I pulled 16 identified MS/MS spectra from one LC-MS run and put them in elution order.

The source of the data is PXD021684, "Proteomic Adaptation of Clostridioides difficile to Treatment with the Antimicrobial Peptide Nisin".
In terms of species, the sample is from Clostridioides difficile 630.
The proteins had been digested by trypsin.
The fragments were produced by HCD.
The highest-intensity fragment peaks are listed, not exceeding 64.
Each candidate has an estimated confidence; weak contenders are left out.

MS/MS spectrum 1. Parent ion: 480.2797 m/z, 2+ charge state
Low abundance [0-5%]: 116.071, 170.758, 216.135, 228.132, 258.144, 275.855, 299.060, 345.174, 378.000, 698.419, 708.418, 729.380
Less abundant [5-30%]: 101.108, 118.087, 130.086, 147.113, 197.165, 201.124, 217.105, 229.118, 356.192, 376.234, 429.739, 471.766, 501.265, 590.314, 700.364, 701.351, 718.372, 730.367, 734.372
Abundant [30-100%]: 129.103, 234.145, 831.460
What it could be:
1. KLQNLESK (confidence 99%)
PTMs: none
Calculated mass: 958.5447 Da
Intensity explained: 66%
Bonds covered: 5 of 7
Protein's organism: Clostridioides difficile
Order not shown by the fragments: N4-E6
Labelled peaks:
101.108	a1
129.103	y1-18
130.086	y1-17
147.113	y1
216.135	y2-18
234.145	y2
345.174	y3-18
356.192	int(LQN)
471.766	parent-17(2+)
590.314	y5
700.364	y6-18
701.351	y6-17
718.372	y6
831.460	y7

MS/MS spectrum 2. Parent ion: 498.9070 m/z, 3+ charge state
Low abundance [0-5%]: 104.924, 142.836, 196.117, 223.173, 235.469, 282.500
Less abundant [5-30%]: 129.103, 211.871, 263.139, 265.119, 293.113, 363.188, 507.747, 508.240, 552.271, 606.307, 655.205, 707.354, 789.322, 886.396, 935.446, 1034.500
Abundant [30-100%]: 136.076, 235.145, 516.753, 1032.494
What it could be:
1. VYEAPNNTKDSEK (confidence 99%)
PTMs: none
Calculated mass: 1493.6998 Da
Intensity explained: 88%
Bonds covered: 7 of 12
Protein's organism: Clostridioides difficile
Order not shown by the fragments: V1-Y2, K9-D10, S11-K13
Labelled peaks:
129.103	y1-18
136.076	imm Y
235.145	a2
263.139	b2
265.119	int(YE-28)
293.113	int(YE)
363.188	y3
507.747	y9-18(2+)
508.240	y9-17(2+)
516.753	y9(2+)
552.271	y10(2+)
606.307	y5
707.354	y6
935.446	y8
1032.494	y9

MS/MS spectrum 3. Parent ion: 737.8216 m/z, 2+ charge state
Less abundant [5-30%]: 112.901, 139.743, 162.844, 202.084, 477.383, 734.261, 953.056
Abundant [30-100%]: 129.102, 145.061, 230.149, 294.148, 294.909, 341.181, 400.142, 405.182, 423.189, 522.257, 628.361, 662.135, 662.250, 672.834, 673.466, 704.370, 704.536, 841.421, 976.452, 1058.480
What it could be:
1. SGGSEDTGYVVEM[Oxidation]K (confidence 90%)
PTMs: oxidation on M13
Calculated mass: 1473.6293 Da
Intensity explained: 42%
Bonds covered: 6 of 13
Protein's organism: Clostridioides difficile
Order not shown by the fragments: S1-G2, S4-T7, G8-V10, M13-K14
Labelled peaks:
129.102	y1-18
145.061	b2
202.084	b3
230.149	y2-64
294.148	y2
400.142	b5-18
405.182	y3-18
423.189	y3
522.257	y4
841.421	y7

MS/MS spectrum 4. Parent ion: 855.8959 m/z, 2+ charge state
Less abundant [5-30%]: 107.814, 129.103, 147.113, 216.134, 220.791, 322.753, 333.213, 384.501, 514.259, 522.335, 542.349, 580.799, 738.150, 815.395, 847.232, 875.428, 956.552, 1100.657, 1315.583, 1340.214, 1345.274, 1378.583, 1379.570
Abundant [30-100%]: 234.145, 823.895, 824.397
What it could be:
1. IREDM[Oxidation]LTGESDDVSK (confidence 90%)
PTMs: oxidation on M5
Calculated mass: 1709.7778 Da
Intensity explained: 40%
Bonds covered: 5 of 14
Protein's organism: Clostridioides difficile
Order not shown by the fragments: I1-D4, M5-T7, G8-D12
Labelled peaks:
129.103	y1-18
147.113	y1
216.134	y2-18
234.145	y2
333.213	y3
514.259	b4
823.895	parent-64(2+)
875.428	b7
1378.583	b12

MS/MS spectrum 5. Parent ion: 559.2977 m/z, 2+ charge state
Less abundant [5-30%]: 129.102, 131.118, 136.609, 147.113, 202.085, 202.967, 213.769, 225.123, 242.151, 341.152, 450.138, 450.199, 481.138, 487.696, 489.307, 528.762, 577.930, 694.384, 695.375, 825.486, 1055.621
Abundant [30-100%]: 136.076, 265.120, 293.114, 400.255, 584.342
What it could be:
1. YEIQPSPGVK (confidence 90%)
PTMs: none
Calculated mass: 1116.5815 Da
Intensity explained: 82%
Bonds covered: 4 of 9
Protein's organism: Clostridioides difficile
Order not shown by the fragments: Y1-E2, I3-Q4, P5-S6, P7-V9
Labelled peaks:
129.102	y1-18
136.076	imm Y
147.113	y1
242.151	int(IQ)
265.120	a2
293.114	b2
400.255	y4
584.342	y6
694.384	y7-18
695.375	y7-17
825.486	y8

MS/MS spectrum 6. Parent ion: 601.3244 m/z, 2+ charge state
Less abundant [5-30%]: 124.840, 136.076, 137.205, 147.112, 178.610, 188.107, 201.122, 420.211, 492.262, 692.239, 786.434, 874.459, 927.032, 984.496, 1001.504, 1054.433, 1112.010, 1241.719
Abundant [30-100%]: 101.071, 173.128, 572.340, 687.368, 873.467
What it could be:
1. SLQSVDPNTLK (confidence 99%)
PTMs: none
Calculated mass: 1200.6350 Da
Intensity explained: 79%
Bonds covered: 6 of 10
Protein's organism: Clostridioides difficile
Order not shown by the fragments: S1-L2, P7-L10
Labelled peaks:
101.071	imm Q
147.112	y1
173.128	a2
201.122	b2
492.262	y9-18(2+)
572.340	y5
687.368	y6
786.434	y7
873.467	y8
984.496	y9-17

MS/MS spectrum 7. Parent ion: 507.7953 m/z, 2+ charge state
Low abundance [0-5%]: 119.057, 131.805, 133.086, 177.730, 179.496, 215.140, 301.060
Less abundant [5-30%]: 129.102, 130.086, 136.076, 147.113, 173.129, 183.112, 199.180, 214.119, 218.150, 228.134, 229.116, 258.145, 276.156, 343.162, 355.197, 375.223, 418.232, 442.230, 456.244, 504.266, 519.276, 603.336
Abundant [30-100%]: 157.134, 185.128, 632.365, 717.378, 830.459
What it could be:
1. ALINVEVEK (confidence 99%)
PTMs: none
Calculated mass: 1013.5757 Da
Intensity explained: 72%
Bonds covered: 7 of 8
Protein's organism: Clostridioides difficile
Order not shown by the fragments: A1-L2
Labelled peaks:
129.102	y1-18
130.086	y1-17
147.113	y1
157.134	a2
185.128	b2
214.119	int(NV)
228.134	int(IN)
229.116	int(VE)
258.145	y2-18
276.156	y2
343.162	int(NVE)
375.223	y3
442.230	int(NVEV)
456.244	int(INVE)
504.266	y4
603.336	y5
717.378	y6
830.459	y7

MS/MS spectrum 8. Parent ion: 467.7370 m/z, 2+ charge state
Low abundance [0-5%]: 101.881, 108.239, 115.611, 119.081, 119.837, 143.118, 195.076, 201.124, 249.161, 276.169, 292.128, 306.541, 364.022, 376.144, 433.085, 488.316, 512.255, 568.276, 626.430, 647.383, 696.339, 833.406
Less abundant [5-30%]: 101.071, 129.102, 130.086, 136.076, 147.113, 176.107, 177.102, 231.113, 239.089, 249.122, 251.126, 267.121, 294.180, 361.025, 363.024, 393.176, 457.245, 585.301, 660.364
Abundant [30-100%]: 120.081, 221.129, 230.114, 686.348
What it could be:
1. TFTQYFK (confidence 99%)
PTMs: none
Calculated mass: 933.4596 Da
Intensity explained: 70%
Bonds covered: 6 of 6
Order not shown by the fragments: none
Labelled peaks:
101.071	imm Q
120.081	imm F
129.102	y1-18
130.086	y1-17
136.076	imm Y
147.113	y1
221.129	a2
230.114	int(TQ)
231.113	b2-18
249.122	b2
276.169	y2-18
292.128	int(QY)
294.180	y2
393.176	int(TQY)
457.245	y3
568.276	y4-17
585.301	y4
686.348	y5
833.406	y6

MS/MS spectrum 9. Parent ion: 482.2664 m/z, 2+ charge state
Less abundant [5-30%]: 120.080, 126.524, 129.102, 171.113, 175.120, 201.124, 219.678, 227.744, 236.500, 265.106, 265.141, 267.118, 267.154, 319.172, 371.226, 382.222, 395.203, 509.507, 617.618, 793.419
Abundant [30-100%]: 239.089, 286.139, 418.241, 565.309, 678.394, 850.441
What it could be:
1. IGDIFVSGR (confidence 99%)
PTMs: none
Calculated mass: 962.5185 Da
Intensity explained: 75%
Bonds covered: 7 of 8
Protein's organism: Clostridioides difficile
Order not shown by the fragments: S7-G8
Labelled peaks:
120.080	imm F
171.113	b2
175.120	y1
286.139	b3
319.172	y3
418.241	y4
565.309	y5
678.394	y6
793.419	y7
850.441	y8

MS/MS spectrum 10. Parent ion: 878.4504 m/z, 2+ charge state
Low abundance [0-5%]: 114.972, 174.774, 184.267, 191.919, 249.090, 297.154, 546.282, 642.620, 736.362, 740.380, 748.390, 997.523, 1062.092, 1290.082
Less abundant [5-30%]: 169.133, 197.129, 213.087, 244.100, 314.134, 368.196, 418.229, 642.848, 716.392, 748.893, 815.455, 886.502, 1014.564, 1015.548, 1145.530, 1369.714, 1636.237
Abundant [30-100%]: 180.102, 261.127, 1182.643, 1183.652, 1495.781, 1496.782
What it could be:
1. IM[Oxidation]PDTPAQAVGLQVGDK (confidence 99%)
PTMs: oxidation on M2
Calculated mass: 1754.8873 Da
Intensity explained: 46%
Bonds covered: 8 of 16
Protein's organism: Clostridioides difficile
Order not shown by the fragments: I1-M2, P3-T5, P6-A7, G11-L12, V14-K17
Labelled peaks:
197.129	b2-64
261.127	b2
297.154	int(PAQ)
314.134	int(PDT)
418.229	y4
546.282	y5
716.392	y7
748.390	y15(2+)
815.455	y8
886.502	y9
997.523	y10-17
1014.564	y10
1182.643	y12
1183.652	y12 iso1
1495.781	y15

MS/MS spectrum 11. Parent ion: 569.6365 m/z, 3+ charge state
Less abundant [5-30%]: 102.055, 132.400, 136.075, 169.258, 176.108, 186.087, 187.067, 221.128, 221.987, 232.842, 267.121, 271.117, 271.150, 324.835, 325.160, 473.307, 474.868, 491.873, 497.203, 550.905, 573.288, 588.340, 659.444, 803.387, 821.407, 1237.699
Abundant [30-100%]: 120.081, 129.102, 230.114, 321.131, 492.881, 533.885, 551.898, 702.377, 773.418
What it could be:
1. FTLKDESIANDNVLK (confidence 90%)
PTMs: none
Calculated mass: 1705.8887 Da
Intensity explained: 33%
Bonds covered: 5 of 14
Protein's organism: Clostridioides difficile
Order not shown by the fragments: F1-S7, N12-K15
Labelled peaks:
102.055	imm E
120.081	imm F
129.102	y1-18
221.128	a2
473.307	y4
588.340	y5
702.377	y6
773.418	y7
803.387	b7-18
821.407	b7

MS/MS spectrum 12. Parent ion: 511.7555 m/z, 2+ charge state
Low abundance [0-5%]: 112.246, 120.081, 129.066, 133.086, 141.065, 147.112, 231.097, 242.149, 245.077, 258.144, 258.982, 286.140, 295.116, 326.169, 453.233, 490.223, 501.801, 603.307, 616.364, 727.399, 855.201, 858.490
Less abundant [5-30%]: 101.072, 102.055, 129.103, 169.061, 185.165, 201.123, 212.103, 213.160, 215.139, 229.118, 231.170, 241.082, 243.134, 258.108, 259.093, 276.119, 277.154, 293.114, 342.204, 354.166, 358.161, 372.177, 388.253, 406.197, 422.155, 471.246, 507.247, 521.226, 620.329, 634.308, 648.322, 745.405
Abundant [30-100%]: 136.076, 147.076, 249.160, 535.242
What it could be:
1. LYEEIVEGA (confidence 99%)
PTMs: none
Calculated mass: 1021.4968 Da
Intensity explained: 80%
Bonds covered: 6 of 8
Protein's organism: Clostridioides difficile
Order not shown by the fragments: L1-Y2, G8-A9
Labelled peaks:
102.055	imm E
129.066	y2-18
136.076	imm Y
147.076	y2
185.165	int(IV-28)
201.123	int(VE-28)
213.160	int(IV)
215.139	int(EI-28)
229.118	int(VE)
231.097	int(EE-28)
241.082	int(EE-18)
243.134	int(EI)
249.160	a2
258.108	y3-18
259.093	int(EE)
276.119	y3
277.154	b2
286.140	int(VEG)
293.114	int(YE)
342.204	int(EIV)
354.166	int(EEI-18)
372.177	int(EEI)
406.197	b3
422.155	int(YEE)
471.246	int(EEIV)
507.247	a4
535.242	b4
620.329	a5
648.322	b5

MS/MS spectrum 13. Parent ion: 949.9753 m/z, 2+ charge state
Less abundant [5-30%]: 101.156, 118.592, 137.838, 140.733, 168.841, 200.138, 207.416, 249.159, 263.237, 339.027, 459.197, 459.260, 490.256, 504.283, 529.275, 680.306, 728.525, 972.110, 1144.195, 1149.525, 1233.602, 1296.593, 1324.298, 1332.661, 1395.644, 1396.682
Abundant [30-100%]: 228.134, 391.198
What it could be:
1. LNYIVFNQNISNM[Oxidation]ANK (confidence 90%)
PTMs: oxidation on M13
Calculated mass: 1897.9356 Da
Intensity explained: 58%
Bonds covered: 6 of 15
Protein's organism: Clostridioides difficile
Order not shown by the fragments: L1-N2, N7-I10, S11-K16
Labelled peaks:
200.138	a2
228.134	b2
391.198	b3
504.283	b4
529.275	y5-64
680.306	y6
1149.525	y10
1296.593	y11
1395.644	y12

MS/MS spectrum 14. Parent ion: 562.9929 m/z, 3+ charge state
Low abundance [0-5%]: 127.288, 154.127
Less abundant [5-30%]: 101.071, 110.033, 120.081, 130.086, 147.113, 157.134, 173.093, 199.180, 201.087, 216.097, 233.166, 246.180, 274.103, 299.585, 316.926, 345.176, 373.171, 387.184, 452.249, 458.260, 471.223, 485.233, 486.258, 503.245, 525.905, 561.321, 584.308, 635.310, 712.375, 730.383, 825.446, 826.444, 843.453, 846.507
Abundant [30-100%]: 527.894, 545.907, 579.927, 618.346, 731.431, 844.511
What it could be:
1. LSNTSVQIIIGTDVVK (confidence 99%)
PTMs: none
Calculated mass: 1685.9564 Da
Intensity explained: 54%
Bonds covered: 8 of 15
Protein's organism: Clostridioides difficile
Order not shown by the fragments: L1-S5, V6-Q7, T12-V14
Labelled peaks:
101.071	imm Q
130.086	y1-17
147.113	y1
216.097	int(NT)
246.180	y2
274.103	int(GTD)
373.171	int(GTDV)
387.184	int(IGTD)
485.233	b5-18
503.245	b5
561.321	y5
584.308	b6-18
618.346	y6
712.375	b7-18
730.383	b7
731.431	y7
825.446	b8-18
826.444	b8-17
843.453	b8
844.511	y8

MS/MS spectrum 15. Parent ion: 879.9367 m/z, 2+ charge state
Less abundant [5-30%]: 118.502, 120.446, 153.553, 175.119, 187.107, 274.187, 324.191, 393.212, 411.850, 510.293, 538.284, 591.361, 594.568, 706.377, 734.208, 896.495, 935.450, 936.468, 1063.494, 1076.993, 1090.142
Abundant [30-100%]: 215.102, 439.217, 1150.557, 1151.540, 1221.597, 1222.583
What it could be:
1. [Gln->pyro-Glu]-QIVDVASQNDDFAVVR (confidence 99%)
PTMs: cyclisation to pyroglutamate on the N-terminus
Calculated mass: 1757.8584 Da
Intensity explained: 64%
Bonds covered: 9 of 15
Protein's organism: Clostridioides difficile
Order not shown by the fragments: Q1-V3, S7-Q8, N9-D10, F12-V14
Labelled peaks:
175.119	y1
187.107	int(VD-28)
215.102	int(VD)
274.187	y2
324.191	b3
439.217	b4
510.293	a5
538.284	b5
591.361	y5
706.377	y6
935.450	y8
1150.557	y10
1221.597	y11

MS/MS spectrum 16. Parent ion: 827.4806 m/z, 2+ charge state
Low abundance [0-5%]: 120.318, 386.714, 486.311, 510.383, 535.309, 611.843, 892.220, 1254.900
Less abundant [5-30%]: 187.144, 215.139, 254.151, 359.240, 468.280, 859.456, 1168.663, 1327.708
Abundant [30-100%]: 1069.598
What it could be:
1. TILGTVPISANIDALR (confidence 90%)
PTMs: none
Calculated mass: 1652.9461 Da
Intensity explained: 80%
Bonds covered: 5 of 15
Protein's organism: Clostridioides difficile
Order not shown by the fragments: T1-I2, L3-T5, P7-I8, S9-D13, A14-R16
Labelled peaks:
187.144	a2
215.139	b2
359.240	y3
468.280	b5-18
535.309	y10(2+)
859.456	y8
1069.598	y10
1168.663	y11